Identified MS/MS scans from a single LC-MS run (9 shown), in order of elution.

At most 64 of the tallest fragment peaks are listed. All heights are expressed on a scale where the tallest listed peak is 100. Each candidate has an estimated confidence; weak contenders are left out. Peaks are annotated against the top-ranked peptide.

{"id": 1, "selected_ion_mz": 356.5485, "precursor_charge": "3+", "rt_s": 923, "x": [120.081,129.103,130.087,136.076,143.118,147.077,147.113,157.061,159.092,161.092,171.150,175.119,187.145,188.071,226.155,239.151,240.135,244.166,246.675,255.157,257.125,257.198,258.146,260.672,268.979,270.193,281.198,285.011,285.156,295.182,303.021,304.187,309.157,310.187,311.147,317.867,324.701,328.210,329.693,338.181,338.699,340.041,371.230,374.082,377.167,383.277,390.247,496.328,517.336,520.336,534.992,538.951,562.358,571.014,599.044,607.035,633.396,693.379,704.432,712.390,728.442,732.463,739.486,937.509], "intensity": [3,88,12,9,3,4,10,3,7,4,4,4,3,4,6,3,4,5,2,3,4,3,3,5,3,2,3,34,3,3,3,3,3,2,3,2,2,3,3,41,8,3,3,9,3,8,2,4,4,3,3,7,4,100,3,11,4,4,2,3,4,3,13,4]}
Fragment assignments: 147.113 is y1, 270.193 is b2, 383.277 is b3, 520.336 is b4, 260.672 is b4^2+, 304.187 is b5^2+, 129.103 is y1-H2O, 130.087 is y1-NH3, 258.146 is y2-NH3, 295.182 is b5-H2O^2+, 338.699 is b6-H2O^2+
Peptide: RIIHSSVQK
Probability correct: 0.90
Next best: nothing close
PTMs: none | Calculated monoisotopic mass: 1066.6247 Da | Share of listed intensity explained: 28% | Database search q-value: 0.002 | From protein: ER membrane protein complex subunit 1 (EMC1, Q8N766)

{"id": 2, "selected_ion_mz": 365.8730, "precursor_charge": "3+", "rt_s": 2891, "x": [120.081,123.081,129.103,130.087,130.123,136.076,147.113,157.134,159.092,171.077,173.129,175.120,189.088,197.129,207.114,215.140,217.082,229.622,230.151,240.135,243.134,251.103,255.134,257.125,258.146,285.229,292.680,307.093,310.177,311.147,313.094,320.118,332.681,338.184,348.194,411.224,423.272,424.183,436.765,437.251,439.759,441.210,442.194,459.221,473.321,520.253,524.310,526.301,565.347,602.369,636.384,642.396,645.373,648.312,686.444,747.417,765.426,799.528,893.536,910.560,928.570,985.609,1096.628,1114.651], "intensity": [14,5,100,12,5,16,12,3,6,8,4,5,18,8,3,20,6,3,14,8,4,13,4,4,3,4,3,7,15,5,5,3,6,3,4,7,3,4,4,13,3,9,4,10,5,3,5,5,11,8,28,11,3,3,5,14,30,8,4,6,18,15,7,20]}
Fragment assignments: 310.177 is y2, 411.224 is y3, 524.310 is y4, 258.146 is b2, 459.221 is b4, 240.135 is b2-H2O, 441.210 is b4-H2O, 442.194 is b4-NH3, 230.151 is a2, 136.076 is Y immonium
Peptide: KENSIITKY
Probability correct: 0.90
Next best: nothing close
PTMs: none | Calculated monoisotopic mass: 1094.5972 Da | Share of listed intensity explained: 15% | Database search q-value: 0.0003 | From protein: Pre-mRNA-splicing factor SLU7 (SLU7, O95391)

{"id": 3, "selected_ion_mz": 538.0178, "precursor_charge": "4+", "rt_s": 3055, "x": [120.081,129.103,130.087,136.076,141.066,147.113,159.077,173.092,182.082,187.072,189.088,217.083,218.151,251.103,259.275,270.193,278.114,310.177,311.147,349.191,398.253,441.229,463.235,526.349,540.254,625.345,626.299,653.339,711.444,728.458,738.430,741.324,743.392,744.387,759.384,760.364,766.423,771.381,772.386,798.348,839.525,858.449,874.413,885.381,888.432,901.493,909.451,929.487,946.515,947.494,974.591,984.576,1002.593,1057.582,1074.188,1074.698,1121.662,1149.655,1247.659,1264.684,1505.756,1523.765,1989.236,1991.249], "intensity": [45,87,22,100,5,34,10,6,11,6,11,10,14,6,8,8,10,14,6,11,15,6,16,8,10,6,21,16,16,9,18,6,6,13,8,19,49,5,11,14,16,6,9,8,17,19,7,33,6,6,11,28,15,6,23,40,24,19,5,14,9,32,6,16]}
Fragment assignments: 147.113 is y1, 218.151 is y2, 349.191 is y3, 463.235 is y4, 626.299 is y5, 741.324 is y6, 798.348 is y7, 885.381 is y8, 270.193 is b2, 398.253 is b3, 526.349 is b4, 839.525 is b7, 1002.593 is b8, 1149.655 is b9, 1264.684 is b10, 1523.765 is b13, 129.103 is y1-H2O, 130.087 is y1-NH3, 984.576 is b8-H2O, 1247.659 is b10-NH3, 1505.756 is b13-H2O, 974.591 is a8, 1121.662 is a9, 278.114 is YN internal, 120.081 is F immonium, 136.076 is Y immonium
Peptide: RLQKGQKYFDSGDYNMAK
Probability correct: 0.99
Next best: nothing close
PTMs: none | Calculated monoisotopic mass: 2148.0422 Da | Share of listed intensity explained: 55% | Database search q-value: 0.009

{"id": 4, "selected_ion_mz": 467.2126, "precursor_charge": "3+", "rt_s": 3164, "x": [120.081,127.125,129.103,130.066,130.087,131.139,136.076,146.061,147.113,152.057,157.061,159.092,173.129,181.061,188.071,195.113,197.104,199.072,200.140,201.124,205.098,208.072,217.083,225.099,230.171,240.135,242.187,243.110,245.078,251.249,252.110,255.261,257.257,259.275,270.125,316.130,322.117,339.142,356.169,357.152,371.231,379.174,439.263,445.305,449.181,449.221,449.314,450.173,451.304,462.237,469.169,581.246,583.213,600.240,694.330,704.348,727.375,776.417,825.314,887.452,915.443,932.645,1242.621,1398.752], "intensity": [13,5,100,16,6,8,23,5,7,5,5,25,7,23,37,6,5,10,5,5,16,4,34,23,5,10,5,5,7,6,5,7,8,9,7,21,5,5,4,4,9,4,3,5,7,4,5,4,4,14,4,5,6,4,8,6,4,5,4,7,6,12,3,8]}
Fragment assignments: 205.098 is y1, 462.237 is y3, 245.078 is b2, 469.169 is b4, 583.213 is b5, 825.314 is b7, 316.130 is y2-H2O, 217.083 is a2, 339.142 is SHN internal, 357.152 is NQN internal, 371.231 is LKE internal, 159.092 is W immonium
Peptide: DESHNQNLKEW
Probability correct: 0.99
Next best: nothing close
PTMs: none | Calculated monoisotopic mass: 1398.6164 Da | Share of listed intensity explained: 23% | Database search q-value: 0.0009 | From protein: Serine/threonine-protein kinase 10 (STK10, O94804)

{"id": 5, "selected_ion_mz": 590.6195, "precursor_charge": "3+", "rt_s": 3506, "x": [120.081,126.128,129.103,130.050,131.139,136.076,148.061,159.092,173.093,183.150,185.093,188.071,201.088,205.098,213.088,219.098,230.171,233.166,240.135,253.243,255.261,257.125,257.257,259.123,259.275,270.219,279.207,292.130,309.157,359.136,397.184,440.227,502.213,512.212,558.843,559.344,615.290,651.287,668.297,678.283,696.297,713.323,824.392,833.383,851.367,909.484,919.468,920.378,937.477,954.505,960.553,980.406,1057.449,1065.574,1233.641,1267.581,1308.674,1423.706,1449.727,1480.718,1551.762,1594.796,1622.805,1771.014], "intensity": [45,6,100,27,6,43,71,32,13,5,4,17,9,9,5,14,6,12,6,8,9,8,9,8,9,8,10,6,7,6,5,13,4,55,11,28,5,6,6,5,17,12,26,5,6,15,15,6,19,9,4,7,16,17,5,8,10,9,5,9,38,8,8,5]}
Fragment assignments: 148.061 is y1, 219.098 is y2, 833.383 is y8, 397.184 is b3, 512.212 is b4, 696.297 is b6, 824.392 is b7, 937.477 is b8, 1065.574 is b9, 1308.674 is b11, 1423.706 is b12, 1551.762 is b14, 1622.805 is b15, 130.050 is y1-H2O, 201.088 is y2-H2O, 678.283 is b6-H2O, 919.468 is b8-H2O, 1233.641 is b10-H2O, 213.088 is a2, 909.484 is a8, 1594.796 is a15, 185.093 is PS internal, 359.136 is WGD internal, 159.092 is W immonium
Peptide: [-17.0265]-QERDPSKIKWGDAGAE
Probability correct: 0.99
Next best: nothing close
PTMs: cyclisation to pyroglutamate on the N-terminus | Calculated monoisotopic mass: 1768.8380 Da | Share of listed intensity explained: 45% | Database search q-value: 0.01 | From protein: Glyceraldehyde-3-phosphate dehydrogenase (GAPDH, P04406)

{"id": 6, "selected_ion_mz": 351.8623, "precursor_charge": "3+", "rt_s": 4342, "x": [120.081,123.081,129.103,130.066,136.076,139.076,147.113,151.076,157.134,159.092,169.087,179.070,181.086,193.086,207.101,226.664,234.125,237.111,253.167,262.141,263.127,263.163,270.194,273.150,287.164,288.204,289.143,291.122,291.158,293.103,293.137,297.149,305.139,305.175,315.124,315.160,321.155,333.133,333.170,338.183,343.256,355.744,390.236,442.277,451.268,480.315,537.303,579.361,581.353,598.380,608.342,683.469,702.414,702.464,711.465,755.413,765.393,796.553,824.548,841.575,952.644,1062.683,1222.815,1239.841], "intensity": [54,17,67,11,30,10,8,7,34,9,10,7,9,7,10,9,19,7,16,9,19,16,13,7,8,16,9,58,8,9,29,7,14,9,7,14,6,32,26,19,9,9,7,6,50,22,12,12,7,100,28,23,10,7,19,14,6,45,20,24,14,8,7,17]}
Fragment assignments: 147.113 is y1, 262.141 is y2, 390.236 is y3, 537.303 is y4, 608.342 is y5, 755.413 is y6, 129.103 is y1-H2O, 157.134 is a2, 120.081 is F immonium
Peptide: ALNFAFKDK
Probability correct: 0.90
Next best: nothing close
PTMs: none | Calculated monoisotopic mass: 1052.5655 Da | Share of listed intensity explained: 20% | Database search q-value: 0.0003
Likely also present: RLATRLLKLRY/4 at m/z 351.48, with 270.194 is b2, 338.183 is y2, 442.277 is b4, 451.268 is y3, 579.361 is y4, 598.380 is b5, 711.465 is b6, 824.548 is b7, 952.644 is b8, 1062.683 is y8

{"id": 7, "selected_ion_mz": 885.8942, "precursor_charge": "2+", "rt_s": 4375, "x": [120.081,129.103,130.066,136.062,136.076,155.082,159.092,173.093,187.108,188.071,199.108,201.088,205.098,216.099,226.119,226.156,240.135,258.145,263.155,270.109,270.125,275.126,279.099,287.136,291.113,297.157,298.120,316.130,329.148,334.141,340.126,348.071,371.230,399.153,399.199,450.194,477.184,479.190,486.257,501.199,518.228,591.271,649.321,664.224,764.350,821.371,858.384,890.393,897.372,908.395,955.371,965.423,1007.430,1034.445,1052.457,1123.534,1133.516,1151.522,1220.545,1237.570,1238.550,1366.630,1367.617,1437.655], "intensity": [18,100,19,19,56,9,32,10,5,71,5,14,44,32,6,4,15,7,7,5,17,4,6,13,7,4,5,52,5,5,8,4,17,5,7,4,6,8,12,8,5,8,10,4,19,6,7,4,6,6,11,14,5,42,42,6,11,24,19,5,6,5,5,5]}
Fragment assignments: 205.098 is y1, 334.141 is y2, 258.145 is b2, 371.230 is b3, 486.257 is b4, 649.321 is b5, 764.350 is b6, 821.371 is b7, 908.395 is b8, 965.423 is b9, 1052.457 is b10, 1151.522 is b11, 1238.550 is b12, 1437.655 is b14, 316.130 is y2-H2O, 240.135 is b2-H2O, 890.393 is b8-H2O, 1034.445 is b10-H2O, 1133.516 is b11-H2O, 1220.545 is b12-H2O, 1123.534 is a11, 173.093 is AE-CO internal, 187.108 is SV internal, 201.088 is AE internal, 216.099 is SQ internal, 279.099 is DY internal, 287.136 is SQA internal, 329.148 is QAE internal, 136.076 is Y immonium, 159.092 is W immonium
Peptide: KEIDYDGSGSVSQAEW
Probability correct: 0.99
Next best: nothing close
PTMs: none | Calculated monoisotopic mass: 1769.7744 Da | Share of listed intensity explained: 57% | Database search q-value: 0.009 | From protein: Diacylglycerol kinase alpha (DGKA, P23743)

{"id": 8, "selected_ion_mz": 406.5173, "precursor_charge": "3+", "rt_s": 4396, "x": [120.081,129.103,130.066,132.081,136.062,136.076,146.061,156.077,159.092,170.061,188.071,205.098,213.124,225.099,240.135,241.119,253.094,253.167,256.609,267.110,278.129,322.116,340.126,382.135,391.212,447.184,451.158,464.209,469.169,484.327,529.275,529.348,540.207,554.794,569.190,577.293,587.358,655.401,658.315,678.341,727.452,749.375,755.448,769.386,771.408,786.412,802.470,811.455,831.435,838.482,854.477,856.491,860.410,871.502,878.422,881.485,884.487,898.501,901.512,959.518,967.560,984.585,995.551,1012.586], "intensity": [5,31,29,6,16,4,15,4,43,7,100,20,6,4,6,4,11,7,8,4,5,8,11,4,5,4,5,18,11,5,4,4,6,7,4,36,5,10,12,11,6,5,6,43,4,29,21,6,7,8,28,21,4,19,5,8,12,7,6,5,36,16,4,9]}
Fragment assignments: 205.098 is y1, 464.209 is y3, 577.293 is y4, 678.341 is y5, 749.375 is y6, 878.422 is y7, 340.126 is b3, 469.169 is b4, 540.207 is b5, 447.184 is y3-NH3, 860.410 is y7-H2O, 322.116 is b3-H2O, 451.158 is b4-H2O, 382.135 is DHE internal, 159.092 is W immonium
Peptide: SDHEATLRCW
Probability correct: 0.99
Next best: nothing close
PTMs: none | Calculated monoisotopic mass: 1216.5295 Da | Share of listed intensity explained: 23% | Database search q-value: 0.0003

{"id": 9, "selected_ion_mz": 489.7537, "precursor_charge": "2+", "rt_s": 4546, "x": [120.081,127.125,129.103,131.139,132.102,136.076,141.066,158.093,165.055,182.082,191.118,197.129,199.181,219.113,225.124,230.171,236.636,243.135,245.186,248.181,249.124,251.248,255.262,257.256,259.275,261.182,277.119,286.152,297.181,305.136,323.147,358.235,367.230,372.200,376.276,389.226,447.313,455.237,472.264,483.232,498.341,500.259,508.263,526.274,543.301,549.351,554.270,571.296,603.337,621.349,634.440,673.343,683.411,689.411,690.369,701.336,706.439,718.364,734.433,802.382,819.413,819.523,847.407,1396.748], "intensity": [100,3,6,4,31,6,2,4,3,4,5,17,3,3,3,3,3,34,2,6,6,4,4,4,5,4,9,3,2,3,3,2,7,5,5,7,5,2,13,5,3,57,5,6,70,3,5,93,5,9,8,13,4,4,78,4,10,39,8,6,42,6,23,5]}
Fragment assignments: 132.102 is y1, 372.200 is b4, 500.259 is b5, 571.296 is b6, 286.152 is b6^2+, 718.364 is b7, 847.407 is b8, 243.135 is y2-H2O, 483.232 is b5-NH3, 554.270 is b6-NH3, 701.336 is b7-NH3, 472.264 is a5, 543.301 is a6, 690.369 is a7, 819.413 is a8, 191.118 is AF-CO internal, 219.113 is AF internal, 249.124 is FE-CO internal, 277.119 is FE internal, 120.081 is F immonium
Peptide: RASGQAFEL
Probability correct: 0.99
Next best: nothing close
PTMs: none | Calculated monoisotopic mass: 977.4930 Da | Share of listed intensity explained: 74% | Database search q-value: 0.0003

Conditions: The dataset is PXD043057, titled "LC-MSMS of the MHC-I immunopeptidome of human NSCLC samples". Material from Homo sapiens was analysed. No protease digestion was performed before the peptides were measured. Instrument: orbitrap.